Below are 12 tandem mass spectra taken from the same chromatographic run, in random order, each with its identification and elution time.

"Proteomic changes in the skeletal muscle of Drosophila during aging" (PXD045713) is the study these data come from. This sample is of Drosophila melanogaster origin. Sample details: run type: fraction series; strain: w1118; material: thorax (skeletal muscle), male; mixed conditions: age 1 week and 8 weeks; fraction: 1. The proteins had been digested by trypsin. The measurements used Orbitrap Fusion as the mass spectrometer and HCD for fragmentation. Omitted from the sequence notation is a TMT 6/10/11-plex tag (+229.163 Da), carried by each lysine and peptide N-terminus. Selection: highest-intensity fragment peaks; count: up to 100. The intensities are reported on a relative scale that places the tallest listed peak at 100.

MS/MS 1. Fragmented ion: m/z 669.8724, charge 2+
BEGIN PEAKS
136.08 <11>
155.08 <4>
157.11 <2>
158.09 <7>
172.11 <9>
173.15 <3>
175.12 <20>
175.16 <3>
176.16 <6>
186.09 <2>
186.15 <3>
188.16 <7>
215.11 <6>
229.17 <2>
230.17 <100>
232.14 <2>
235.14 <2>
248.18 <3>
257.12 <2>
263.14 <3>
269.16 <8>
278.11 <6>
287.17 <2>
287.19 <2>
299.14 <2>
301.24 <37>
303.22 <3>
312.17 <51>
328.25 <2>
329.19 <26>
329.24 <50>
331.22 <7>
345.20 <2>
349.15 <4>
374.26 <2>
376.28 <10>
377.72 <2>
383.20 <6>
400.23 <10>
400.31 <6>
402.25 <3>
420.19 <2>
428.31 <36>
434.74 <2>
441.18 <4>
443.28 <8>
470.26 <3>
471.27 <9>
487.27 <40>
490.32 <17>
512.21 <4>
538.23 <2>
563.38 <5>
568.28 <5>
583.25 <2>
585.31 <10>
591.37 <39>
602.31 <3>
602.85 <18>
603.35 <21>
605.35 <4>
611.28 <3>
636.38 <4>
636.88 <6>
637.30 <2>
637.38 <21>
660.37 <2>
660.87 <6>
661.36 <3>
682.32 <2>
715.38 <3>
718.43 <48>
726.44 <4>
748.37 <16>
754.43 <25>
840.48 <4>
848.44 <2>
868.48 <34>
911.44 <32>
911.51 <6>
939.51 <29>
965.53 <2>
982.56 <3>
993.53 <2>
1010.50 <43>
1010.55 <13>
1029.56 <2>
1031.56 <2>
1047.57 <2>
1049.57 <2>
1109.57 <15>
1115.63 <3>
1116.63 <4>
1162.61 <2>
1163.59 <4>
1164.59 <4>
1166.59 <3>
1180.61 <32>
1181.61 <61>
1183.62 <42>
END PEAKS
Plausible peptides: {"VVYYNAAPGR": "near certain"}
Identified fragments:
136.08	imm. Y
155.08	int. PG
157.11	y1-18
158.09	y1-17
175.12	y1
186.09	int. NA
215.11	y2-17
230.17	whole tag
232.14	y2
235.14	int. VY-28
257.12	int. NAA
263.14	int. VY
278.11	int. YN
301.24	a1
312.17	y3-17
329.19	y3
329.24	b1
349.15	int. YNA
383.20	y4-17
400.23	y4
400.31	a2
420.19	int. YNAA
428.31	b2
441.18	int. YYN
471.27	y5
512.21	int. YYNA
563.38	a3
568.28	y6-17
585.31	y6
591.37	b3
660.87	parent-18^2
661.36	parent-17^2
726.44	a4
748.37	y7
754.43	b4
840.48	a5
868.48	b5
911.44	y8
911.51	a6
939.51	b6
982.56	a7
993.53	b7-17
1010.50	y9
1010.55	b7
Elution time: 43.2 minutes

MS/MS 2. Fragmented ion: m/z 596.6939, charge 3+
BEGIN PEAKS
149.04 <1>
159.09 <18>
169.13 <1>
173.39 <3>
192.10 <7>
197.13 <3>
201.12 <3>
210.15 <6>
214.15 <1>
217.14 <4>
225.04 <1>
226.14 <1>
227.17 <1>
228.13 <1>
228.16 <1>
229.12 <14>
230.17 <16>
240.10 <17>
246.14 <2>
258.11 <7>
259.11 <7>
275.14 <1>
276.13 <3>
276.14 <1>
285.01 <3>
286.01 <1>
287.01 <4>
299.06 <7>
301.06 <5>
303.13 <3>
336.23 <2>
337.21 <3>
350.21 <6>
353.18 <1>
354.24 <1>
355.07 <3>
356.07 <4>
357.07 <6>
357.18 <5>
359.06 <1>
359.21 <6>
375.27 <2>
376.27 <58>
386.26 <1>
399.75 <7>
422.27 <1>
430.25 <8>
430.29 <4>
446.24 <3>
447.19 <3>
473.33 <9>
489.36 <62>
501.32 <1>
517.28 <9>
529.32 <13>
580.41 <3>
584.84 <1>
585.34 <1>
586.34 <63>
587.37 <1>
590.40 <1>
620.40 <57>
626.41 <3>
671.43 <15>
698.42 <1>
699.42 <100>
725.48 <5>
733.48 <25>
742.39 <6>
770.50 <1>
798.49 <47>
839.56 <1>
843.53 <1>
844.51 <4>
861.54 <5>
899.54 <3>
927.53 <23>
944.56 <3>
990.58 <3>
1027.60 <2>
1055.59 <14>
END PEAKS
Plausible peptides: {"EAVGIVEQLMLK": "near certain"}
Identified fragments:
201.12	int. VE-28
228.13	int. AVG
229.12	int. VE
230.17	whole tag
240.10	int. EQ-18
258.11	int. EQ
357.18	int. VEQ
359.21	b1
376.27	y1
430.25	b2
489.36	y2
501.32	a3
529.32	b3
586.34	b4
620.40	y3
671.43	a5
699.42	b5
733.48	y4
770.50	a6
798.49	b6
844.51	y5-17
861.54	y5
899.54	a7
927.53	b7
990.58	y6
1027.60	a8
1055.59	b8
Elution time: 134.5 minutes

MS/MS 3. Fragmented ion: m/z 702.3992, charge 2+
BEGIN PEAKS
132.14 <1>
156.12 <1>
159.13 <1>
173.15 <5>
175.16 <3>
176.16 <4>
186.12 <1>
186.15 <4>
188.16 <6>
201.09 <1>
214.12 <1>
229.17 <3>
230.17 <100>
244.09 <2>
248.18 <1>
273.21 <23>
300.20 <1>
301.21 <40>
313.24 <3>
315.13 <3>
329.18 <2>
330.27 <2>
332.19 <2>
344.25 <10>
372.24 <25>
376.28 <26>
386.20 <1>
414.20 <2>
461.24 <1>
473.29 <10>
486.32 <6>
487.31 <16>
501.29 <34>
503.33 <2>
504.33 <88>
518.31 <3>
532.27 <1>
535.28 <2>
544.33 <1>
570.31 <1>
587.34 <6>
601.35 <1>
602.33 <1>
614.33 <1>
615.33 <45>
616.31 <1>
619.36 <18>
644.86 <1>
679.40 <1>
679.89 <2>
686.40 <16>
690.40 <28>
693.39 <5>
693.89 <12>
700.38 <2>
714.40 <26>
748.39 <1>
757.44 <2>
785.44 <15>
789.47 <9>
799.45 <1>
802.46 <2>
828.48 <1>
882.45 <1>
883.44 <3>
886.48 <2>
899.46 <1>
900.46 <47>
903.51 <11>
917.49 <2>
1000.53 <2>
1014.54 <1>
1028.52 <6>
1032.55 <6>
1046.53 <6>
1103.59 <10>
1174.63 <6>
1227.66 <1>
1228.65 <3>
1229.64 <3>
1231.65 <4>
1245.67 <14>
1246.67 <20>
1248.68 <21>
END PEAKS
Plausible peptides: {"AAENVADQK": "near certain"}
Identified fragments:
186.12	int. NV-28
201.09	int. AE
214.12	int. NV
230.17	whole tag
244.09	int. EN
273.21	a1
301.21	b1
315.13	int. AEN
344.25	a2
372.24	b2
376.28	y1
414.20	int. AENV
473.29	a3
486.32	y2-18
487.31	y2-17
501.29	b3
504.33	y2
587.34	a4
601.35	y3-18
602.33	y3-17
615.33	b4
619.36	y3
686.40	a5
690.40	y4
693.39	parent-18^2
693.89	parent-17^2
714.40	b5
757.44	a6
785.44	b6
789.47	y5
882.45	b7-18
883.44	b7-17
886.48	y6-17
900.46	b7
903.51	y6
1000.53	a8
1014.54	y7-18
1028.52	b8
1032.55	y7
1103.59	y8
Elution time: 30.8 minutes

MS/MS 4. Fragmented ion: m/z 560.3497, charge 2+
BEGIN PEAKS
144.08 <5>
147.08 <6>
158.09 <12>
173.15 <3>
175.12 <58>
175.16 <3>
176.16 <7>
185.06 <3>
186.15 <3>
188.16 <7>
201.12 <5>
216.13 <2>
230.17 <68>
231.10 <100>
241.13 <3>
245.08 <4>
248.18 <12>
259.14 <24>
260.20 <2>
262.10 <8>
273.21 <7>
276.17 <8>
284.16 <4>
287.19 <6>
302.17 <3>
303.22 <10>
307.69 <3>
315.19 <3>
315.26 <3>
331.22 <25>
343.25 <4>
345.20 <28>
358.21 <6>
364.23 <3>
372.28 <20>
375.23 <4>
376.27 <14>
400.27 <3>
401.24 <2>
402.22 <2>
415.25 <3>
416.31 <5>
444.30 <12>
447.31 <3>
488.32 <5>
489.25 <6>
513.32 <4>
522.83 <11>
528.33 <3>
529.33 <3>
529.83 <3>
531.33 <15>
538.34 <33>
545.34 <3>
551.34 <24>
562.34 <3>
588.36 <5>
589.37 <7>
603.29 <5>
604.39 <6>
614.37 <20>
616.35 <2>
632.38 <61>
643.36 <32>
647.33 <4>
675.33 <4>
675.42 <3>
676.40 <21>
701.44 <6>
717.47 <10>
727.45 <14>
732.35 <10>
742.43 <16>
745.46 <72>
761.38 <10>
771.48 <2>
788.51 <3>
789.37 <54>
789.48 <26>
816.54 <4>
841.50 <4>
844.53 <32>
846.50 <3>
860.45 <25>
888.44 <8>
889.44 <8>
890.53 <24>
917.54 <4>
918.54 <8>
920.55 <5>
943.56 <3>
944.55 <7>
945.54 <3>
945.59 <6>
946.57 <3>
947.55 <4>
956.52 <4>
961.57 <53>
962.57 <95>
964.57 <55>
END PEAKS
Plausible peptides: {"TISTLVTR": "near certain"}
Identified fragments:
158.09	y1-17
175.12	y1
230.17	whole tag
259.14	y2-17
276.17	y2
284.16	int. IST-18
302.17	int. IST
303.22	a1
331.22	b1
358.21	y3-17
375.23	y3
401.24	int. STLV
416.31	a2
444.30	b2
488.32	y4
513.32	b3-18
531.33	b3
551.34	parent-18^2
589.37	y5
604.39	a4
614.37	b4-18
632.38	b4
676.40	y6
717.47	a5
727.45	b5-18
745.46	b5
771.48	y7-18
789.48	y7
816.54	a6
844.53	b6
Elution time: 50.9 minutes

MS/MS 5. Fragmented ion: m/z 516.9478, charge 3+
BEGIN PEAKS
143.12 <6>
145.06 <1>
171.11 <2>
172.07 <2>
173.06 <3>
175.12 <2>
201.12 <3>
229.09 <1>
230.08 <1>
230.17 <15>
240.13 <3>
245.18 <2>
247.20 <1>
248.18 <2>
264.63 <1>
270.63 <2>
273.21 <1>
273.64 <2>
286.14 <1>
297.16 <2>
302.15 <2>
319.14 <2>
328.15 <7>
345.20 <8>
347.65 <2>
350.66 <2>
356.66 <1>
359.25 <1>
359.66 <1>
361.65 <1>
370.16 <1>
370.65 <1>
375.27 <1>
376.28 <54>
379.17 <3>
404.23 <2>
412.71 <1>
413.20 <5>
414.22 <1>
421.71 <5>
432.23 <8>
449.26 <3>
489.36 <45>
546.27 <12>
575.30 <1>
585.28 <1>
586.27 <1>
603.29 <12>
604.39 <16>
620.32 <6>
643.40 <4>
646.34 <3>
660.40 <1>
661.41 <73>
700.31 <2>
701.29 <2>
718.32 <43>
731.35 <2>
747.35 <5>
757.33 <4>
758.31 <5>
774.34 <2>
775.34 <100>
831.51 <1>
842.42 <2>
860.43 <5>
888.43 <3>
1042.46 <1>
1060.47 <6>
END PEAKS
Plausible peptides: {"DSNGDGIGDLK": "near certain"}
Identified fragments:
143.12	int. GI-28
145.06	int. GD-28
171.11	int. GI
172.07	int. NG
173.06	int. GD
230.08	int. GDG
230.17	whole tag
245.18	y2^2
286.14	int. DGI
345.20	b1
359.25	y1-17
376.28	y1
404.23	a2
414.22	b2-18
432.23	b2
489.36	y2
546.27	b3
575.30	a4
585.28	b4-18
586.27	b4-17
603.29	b4
604.39	y3
643.40	y4-18
661.41	y4
700.31	b5-18
701.29	b5-17
718.32	b5
747.35	a6
757.33	b6-18
758.31	b6-17
775.34	b6
831.51	y6
860.43	a7
888.43	b7
1042.46	b9-18
1060.47	b9
Elution time: 46.4 minutes

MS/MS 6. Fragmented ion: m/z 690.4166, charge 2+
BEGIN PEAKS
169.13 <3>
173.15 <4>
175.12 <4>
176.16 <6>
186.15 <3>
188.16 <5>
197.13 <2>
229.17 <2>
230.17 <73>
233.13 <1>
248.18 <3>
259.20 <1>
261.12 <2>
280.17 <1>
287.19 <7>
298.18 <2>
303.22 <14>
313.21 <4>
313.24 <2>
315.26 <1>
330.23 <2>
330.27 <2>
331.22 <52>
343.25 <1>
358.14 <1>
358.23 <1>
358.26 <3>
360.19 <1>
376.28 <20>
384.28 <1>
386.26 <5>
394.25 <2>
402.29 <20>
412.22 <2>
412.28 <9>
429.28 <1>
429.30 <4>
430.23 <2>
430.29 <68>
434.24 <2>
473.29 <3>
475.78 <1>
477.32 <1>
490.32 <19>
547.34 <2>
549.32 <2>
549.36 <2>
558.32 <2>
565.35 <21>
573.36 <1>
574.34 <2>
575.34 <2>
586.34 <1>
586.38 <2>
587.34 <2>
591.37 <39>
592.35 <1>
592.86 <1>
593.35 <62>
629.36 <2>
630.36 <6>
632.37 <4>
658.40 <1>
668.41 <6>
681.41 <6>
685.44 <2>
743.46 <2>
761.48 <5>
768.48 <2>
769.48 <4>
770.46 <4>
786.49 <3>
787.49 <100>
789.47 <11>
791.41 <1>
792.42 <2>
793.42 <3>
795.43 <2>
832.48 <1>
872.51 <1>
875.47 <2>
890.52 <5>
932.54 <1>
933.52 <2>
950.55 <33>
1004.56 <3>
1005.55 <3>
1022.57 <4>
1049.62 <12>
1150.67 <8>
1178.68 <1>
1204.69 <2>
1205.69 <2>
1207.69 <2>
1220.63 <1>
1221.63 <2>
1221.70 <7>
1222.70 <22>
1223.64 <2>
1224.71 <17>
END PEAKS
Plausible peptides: {"TVYPVTNK": "near certain"}
Identified fragments:
169.13	int. PV-28
197.13	int. PV
230.17	whole tag
233.13	int. YP-28
261.12	int. YP
280.17	int. PVT-18
298.18	int. PVT
303.22	a1
331.22	b1
358.26	y1-18
360.19	int. VYP
376.28	y1
394.25	y5^2
402.29	a2
412.22	int. PVTN
412.28	b2-18
430.29	b2
473.29	y2-17
475.78	y6^2
490.32	y2
565.35	a3
573.36	y3-18
574.34	y3-17
575.34	b3-18
591.37	y3
593.35	b3
681.41	parent-18^2
761.48	a5
769.48	y5-18
770.46	y5-17
787.49	y5
789.47	b5
872.51	b6-18
890.52	b6
932.54	y6-18
933.52	y6-17
950.55	y6
1004.56	b7
1049.62	y7
Elution time: 46.1 minutes

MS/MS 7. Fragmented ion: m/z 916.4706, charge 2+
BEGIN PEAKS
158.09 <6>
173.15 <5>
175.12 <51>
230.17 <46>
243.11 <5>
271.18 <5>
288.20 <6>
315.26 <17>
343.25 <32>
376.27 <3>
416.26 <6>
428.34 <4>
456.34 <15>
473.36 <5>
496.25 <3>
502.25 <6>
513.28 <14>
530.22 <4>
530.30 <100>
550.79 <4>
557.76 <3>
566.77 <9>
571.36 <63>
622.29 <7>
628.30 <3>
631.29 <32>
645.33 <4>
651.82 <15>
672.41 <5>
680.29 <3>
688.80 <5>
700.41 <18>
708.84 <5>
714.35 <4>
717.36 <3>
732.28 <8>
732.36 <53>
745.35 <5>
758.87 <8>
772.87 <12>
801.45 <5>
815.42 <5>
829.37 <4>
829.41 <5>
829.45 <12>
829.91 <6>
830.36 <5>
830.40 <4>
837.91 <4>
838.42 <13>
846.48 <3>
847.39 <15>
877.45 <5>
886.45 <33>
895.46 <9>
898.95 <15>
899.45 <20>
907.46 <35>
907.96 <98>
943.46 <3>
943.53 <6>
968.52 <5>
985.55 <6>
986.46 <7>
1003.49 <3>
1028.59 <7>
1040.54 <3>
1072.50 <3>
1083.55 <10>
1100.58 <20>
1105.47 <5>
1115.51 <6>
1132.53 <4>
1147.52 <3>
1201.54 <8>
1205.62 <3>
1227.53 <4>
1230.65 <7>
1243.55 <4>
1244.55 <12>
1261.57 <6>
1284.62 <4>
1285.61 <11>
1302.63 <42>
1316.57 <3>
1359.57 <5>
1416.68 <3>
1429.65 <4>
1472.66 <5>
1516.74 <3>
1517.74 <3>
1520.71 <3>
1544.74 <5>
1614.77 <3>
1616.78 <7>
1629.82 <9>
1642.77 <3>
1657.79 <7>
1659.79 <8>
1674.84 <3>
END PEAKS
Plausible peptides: {"LLDEERDSDNQLR": "near certain"}
Identified fragments:
158.09	y1-17
175.12	y1
230.17	whole tag
243.11	int. NQ
271.18	y2-17
288.20	y2
315.26	a1
343.25	b1
416.26	y3
428.34	a2
456.34	b2
502.25	y8^2
513.28	y4-17
530.22	int. DEER
530.30	y4
550.79	b7^2
557.76	y9-18^2
566.77	y9^2
571.36	b3
622.29	y10-18^2
628.30	y5-17
631.29	y10^2
645.33	y5
651.82	b9^2
672.41	a4
680.29	y11-17^2
688.80	y11^2
700.41	b4
708.84	b10^2
714.35	y6-18
732.36	y6
745.35	y12^2
772.87	b11^2
801.45	a5
829.37	y7-18
829.41	b12^2
829.45	b5
829.91	b12^2+i
830.36	y7-17
847.39	y7
907.46	parent-18^2
907.96	parent-17^2
968.52	b6-17
985.55	b6
986.46	y8-17
1003.49	y8
1083.55	b7-17
1100.58	b7
1115.51	y9-17
1132.53	y9
1243.55	y10-18
1244.55	y10-17
1261.57	y10
1284.62	b9-18
1285.61	b9-17
1302.63	b9
1359.57	y11-17
1416.68	b10
1472.66	y12-17
1516.74	a11
1517.74	a11+i
1544.74	b11
Elution time: 40.0 minutes

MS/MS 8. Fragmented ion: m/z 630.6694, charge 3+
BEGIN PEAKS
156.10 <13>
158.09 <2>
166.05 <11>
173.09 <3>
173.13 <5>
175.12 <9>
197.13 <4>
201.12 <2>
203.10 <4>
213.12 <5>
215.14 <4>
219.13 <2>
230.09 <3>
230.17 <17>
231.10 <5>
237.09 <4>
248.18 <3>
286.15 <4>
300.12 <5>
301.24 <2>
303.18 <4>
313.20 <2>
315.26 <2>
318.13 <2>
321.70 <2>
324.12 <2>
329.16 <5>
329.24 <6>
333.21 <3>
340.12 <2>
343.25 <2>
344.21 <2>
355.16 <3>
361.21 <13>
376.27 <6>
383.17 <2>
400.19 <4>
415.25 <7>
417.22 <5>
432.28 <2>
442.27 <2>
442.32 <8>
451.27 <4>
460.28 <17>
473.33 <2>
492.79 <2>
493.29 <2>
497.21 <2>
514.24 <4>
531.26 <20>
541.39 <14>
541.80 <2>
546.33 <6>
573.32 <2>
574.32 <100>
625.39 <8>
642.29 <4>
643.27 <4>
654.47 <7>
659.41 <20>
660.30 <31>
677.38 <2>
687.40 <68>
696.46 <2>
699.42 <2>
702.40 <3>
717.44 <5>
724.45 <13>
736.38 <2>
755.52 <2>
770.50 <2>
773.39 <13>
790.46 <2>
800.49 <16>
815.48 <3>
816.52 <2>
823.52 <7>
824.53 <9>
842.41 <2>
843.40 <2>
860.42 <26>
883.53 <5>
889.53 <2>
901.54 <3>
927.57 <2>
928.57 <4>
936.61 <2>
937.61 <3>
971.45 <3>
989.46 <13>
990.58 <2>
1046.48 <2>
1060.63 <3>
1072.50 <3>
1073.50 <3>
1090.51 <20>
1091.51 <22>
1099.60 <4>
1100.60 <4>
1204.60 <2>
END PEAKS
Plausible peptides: {"MVNILTESLENNQR": "near certain"}
Identified fragments:
158.09	y1-17
173.13	int. SL-28
175.12	y1
197.13	int. LT-18
201.12	int. SL
203.10	int. TE-28
215.14	int. LT
230.17	whole tag
231.10	int. TE
286.15	y2-17
300.12	int. TES-18
303.18	y2
318.13	int. TES
333.21	a1
361.21	b1
400.19	y3-17
417.22	y3
432.28	a2
442.27	b2-18
460.28	b2
514.24	y4-17
531.26	y4
546.33	a3
574.32	b3
642.29	y5-18
643.27	y5-17
659.41	a4
660.30	y5
687.40	b4
773.39	y6
800.49	b5
842.41	y7-18
843.40	y7-17
860.42	y7
883.53	b6-18
901.54	b6
971.45	y8-18
989.46	y8
1072.50	y9-18
1073.50	y9-18+i
1090.51	y9
1091.51	y9+i
1099.60	b8-18
1100.60	b8-18+i
Elution time: 99.1 minutes

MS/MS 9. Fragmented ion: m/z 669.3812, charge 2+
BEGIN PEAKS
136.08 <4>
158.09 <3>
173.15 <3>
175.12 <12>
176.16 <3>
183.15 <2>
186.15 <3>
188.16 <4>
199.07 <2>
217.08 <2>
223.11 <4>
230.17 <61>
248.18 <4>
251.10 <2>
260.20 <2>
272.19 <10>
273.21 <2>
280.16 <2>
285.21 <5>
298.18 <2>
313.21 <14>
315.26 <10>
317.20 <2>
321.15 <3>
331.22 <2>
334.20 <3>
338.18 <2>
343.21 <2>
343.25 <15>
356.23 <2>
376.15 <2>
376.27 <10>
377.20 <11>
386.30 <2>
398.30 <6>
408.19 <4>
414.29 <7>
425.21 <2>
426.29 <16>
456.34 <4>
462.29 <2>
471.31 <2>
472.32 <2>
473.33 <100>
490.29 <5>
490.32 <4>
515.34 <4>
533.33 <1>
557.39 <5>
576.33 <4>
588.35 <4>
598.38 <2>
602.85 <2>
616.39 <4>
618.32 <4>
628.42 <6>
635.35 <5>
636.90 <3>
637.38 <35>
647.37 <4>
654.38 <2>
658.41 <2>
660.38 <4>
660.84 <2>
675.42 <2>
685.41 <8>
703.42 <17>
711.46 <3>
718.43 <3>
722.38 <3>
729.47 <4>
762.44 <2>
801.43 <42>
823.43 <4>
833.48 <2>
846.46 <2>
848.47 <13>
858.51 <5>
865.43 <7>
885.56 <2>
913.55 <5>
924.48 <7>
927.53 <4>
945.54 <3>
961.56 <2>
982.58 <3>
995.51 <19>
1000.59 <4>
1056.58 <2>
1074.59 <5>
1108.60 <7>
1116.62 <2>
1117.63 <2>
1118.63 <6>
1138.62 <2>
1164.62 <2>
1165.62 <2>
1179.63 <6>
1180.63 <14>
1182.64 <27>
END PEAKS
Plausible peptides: {"LATTSPISYR": "near certain"}
Identified fragments:
136.08	imm. Y
158.09	y1-17
175.12	y1
230.17	whole tag
280.16	int. SPI-18
298.18	int. SPI
315.26	a1
321.15	y2-17
338.18	y2
343.25	b1
386.30	a2
408.19	y3-17
414.29	b2
425.21	y3
515.34	b3
598.38	b4-18
616.39	b4
618.32	y5-17
635.35	y5
660.38	parent-18^2
675.42	a5
685.41	b5-18
703.42	b5
722.38	y6
823.43	y7
885.56	a7
913.55	b7
924.48	y8
982.58	b8-18
995.51	y9
1000.59	b8
Elution time: 52.9 minutes

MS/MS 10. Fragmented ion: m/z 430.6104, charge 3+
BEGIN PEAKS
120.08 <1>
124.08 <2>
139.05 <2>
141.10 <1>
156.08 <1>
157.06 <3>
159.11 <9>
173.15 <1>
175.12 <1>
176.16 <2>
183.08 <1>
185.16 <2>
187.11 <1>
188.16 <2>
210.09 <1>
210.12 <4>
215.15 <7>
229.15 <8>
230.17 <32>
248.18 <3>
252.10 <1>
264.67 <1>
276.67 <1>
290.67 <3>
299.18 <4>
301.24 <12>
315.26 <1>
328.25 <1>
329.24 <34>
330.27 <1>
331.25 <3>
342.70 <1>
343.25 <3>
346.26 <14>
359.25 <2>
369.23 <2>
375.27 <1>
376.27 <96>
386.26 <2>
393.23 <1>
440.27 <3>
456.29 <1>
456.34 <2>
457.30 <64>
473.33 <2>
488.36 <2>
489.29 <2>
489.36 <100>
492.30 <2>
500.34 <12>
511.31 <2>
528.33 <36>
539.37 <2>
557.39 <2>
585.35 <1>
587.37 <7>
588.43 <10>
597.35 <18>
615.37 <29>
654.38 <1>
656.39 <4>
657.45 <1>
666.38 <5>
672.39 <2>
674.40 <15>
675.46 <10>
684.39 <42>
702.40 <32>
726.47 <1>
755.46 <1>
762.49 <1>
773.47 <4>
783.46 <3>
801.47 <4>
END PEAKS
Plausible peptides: {"VQASSVLK": "near certain"}
Identified fragments:
159.11	int. SV-28
187.11	int. SV
230.17	whole tag
301.24	a1
329.24	b1
359.25	y1-17
376.27	y1
440.27	b2-17
457.30	b2
489.36	y2
500.34	a3
511.31	b3-17
528.33	b3
587.37	a4
588.43	y3
597.35	b4-18
615.37	b4
657.45	y4-18
674.40	a5
675.46	y4
684.39	b5-18
702.40	b5
762.49	y5
773.47	a6
783.46	b6-18
801.47	b6
Elution time: 50.9 minutes

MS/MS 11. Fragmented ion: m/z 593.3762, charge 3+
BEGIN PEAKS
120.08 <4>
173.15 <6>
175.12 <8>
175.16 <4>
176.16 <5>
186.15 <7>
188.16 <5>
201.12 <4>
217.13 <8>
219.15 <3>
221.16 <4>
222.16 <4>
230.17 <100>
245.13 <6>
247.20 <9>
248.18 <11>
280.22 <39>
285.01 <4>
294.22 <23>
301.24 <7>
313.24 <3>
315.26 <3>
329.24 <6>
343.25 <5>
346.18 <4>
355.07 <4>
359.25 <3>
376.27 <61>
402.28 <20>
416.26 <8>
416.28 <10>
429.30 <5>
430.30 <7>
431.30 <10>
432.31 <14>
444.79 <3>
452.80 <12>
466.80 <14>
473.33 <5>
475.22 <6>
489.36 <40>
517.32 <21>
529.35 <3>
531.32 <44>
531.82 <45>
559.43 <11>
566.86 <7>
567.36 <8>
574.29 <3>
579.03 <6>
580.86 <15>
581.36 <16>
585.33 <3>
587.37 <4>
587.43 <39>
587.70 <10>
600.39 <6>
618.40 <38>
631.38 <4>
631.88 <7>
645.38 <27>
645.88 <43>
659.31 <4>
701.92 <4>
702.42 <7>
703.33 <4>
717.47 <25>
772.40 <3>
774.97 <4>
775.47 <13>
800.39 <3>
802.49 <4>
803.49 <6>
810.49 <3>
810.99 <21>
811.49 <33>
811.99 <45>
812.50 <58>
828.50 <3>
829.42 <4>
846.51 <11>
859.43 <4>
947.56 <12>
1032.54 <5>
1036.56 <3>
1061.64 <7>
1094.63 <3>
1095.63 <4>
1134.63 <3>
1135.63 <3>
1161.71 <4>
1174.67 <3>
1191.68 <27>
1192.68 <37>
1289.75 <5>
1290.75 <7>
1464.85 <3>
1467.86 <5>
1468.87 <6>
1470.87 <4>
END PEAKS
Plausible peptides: {"KPFTEVEIK": "very likely"}
Identified fragments:
120.08	imm. F
230.17	whole tag
294.22	b1^2
346.18	int. PFT
359.25	y1-17
376.27	y1
416.28	b3^2
466.80	b4^2
475.22	int. PFTE
489.36	y2
531.32	b5^2
531.82	b5^2+i
559.43	a1
574.29	int. PFTEV
580.86	b6^2
581.36	b6^2+i
587.37	parent-18^3
587.43	b1
600.39	y3-18
618.40	y3
645.38	b7^2
701.92	b8^2
702.42	b8^2+i
703.33	int. PFTEVE
717.47	y4
828.50	y5-18
846.51	y5
947.56	y6
1061.64	b5
1094.63	y7
1095.63	y7+i
1191.68	y8
1192.68	y8+i
1289.75	b7
1290.75	b7+i
Elution time: 69.7 minutes

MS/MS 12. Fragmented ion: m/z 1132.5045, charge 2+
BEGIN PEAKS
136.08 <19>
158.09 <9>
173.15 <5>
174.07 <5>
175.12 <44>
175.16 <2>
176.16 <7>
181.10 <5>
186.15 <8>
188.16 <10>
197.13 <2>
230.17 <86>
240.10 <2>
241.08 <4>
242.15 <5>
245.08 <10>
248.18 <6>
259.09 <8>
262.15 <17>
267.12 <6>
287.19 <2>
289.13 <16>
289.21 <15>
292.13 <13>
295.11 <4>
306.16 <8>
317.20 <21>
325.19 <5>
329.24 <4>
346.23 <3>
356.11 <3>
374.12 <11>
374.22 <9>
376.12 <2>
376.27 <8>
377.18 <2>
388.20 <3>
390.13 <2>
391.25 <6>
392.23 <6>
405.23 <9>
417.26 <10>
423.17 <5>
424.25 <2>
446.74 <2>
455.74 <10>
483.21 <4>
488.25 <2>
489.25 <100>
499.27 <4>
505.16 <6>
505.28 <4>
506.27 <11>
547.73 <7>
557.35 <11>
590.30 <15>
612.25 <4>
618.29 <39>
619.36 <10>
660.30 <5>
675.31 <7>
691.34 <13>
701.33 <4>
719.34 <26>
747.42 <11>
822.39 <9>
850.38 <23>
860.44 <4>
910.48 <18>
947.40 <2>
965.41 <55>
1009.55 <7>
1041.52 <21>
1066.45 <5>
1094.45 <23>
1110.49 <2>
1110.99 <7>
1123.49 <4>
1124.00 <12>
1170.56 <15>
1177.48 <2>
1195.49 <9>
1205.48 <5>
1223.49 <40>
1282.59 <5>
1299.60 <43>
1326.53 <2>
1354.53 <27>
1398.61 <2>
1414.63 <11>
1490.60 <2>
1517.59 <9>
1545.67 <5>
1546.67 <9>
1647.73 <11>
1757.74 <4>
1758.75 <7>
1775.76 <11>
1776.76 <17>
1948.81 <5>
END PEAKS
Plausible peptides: {"SGDETMDEEMYQLTVMR": "near certain"}
Identified fragments:
136.08	imm. Y
158.09	y1-17
175.12	y1
230.17	whole tag
241.08	int. EE-18
242.15	int. QL
245.08	int. DE
259.09	int. EE
267.12	int. MY-28
289.13	y2-17
289.21	a1
292.13	int. YQ
295.11	int. MY
306.16	y2
317.20	b1
346.23	a2
356.11	int. DEE-18
374.12	int. DEE
374.22	b2
376.12	int. MDE
388.20	y3-17
390.13	int. EEM
405.23	y3
423.17	int. MYQ
489.25	b3
505.16	int. MDEE
506.27	y4
590.30	a4
618.29	b4
619.36	y5
691.34	a5
701.33	b5-18
719.34	b5
747.42	y6
822.39	a6
850.38	b6
910.48	y7
947.40	b7-18
965.41	b7
1041.52	y8
1066.45	a8
1094.45	b8
1123.49	parent-18^2
1170.56	y9
1195.49	a9
1205.48	b9-18
1223.49	b9
1299.60	y10
1326.53	a10
1354.53	b10
1414.63	y11
1517.59	b11
1545.67	y12
1757.74	y14-18
1758.75	y14-18+i
1775.76	y14
1776.76	y14+i
Elution time: 89.0 minutes